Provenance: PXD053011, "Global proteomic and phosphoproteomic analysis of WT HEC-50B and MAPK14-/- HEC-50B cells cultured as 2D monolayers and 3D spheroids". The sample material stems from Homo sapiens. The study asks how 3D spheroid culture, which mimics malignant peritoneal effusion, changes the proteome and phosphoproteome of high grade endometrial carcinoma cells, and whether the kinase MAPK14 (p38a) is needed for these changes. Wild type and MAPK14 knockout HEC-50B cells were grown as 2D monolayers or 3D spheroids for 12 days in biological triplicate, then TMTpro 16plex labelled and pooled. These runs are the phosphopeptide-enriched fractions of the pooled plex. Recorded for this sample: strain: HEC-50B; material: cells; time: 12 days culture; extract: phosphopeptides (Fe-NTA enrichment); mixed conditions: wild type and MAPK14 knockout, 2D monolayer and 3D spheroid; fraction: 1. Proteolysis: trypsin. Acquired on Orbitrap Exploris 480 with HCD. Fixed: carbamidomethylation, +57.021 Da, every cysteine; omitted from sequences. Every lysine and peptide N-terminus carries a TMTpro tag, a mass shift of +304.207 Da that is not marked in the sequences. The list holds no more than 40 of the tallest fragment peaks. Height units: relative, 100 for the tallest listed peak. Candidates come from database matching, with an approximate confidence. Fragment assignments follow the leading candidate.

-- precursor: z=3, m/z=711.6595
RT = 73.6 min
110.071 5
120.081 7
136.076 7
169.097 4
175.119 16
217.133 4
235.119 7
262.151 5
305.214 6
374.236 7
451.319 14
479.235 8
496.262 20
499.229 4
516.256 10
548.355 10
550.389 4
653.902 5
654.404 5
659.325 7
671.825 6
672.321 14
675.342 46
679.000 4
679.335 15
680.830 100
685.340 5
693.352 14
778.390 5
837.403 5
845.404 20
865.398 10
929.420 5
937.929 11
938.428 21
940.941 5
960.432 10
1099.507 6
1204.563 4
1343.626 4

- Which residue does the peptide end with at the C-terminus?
  Residue: arginine (R).

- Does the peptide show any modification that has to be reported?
  Yes: phosphorylation on S1.

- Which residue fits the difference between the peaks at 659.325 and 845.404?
  Measured gap 186.079 versus residue mass 186.079: a match to tryptophan (W).

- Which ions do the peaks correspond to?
    110.071 immonium H
  120.081 immonium F
  136.076 immonium Y
  175.119 y1
  235.119 PH internal
  262.151 y2
  305.214 intact tag
  479.235 y4-NH3
  496.262 y4
  516.256 DPFR internal
  659.325 y5
  671.825 y10-H2O++
  672.321 y10-NH3++
  675.342 b3-H3PO4
  679.000 precursor-H3PO4+++
  680.830 y10++
  845.404 y6
  865.398 PFRDWY internal
  960.432 y7
  1099.507 y8-NH3
  1343.626 y10-NH3

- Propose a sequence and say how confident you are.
  S(+79.97)WDPFRDWYPHSR
Match probability: 99%

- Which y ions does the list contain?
  y1, y2, y4, y5, y6, y7 and y10.